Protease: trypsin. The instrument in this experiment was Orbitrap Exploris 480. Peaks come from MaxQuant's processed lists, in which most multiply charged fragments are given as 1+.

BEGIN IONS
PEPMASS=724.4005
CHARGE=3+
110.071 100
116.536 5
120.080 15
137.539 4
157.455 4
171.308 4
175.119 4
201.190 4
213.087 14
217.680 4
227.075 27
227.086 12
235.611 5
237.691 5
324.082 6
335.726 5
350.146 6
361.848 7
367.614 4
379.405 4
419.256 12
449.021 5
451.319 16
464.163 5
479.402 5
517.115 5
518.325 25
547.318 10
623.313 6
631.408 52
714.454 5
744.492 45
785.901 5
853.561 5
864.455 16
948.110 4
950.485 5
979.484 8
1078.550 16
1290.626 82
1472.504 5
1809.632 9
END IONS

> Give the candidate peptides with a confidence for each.
(+304.21)-NVLLHPDVDAAVFETAR (confidence 99%)

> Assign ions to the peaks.
- immonium H, 110.071
- y_12, 1290.626
- b_3, 631.408
- b_4, 744.492
- b_2, 518.325
- y_10, 1078.550
- y_8, 864.455
- immonium F, 120.080
- internal PD, 213.087
- b_1, 419.256
- b_7++, 547.318
- y_9, 979.484
- internal HPD, 350.146
- y_5, 623.313
- y_1, 175.119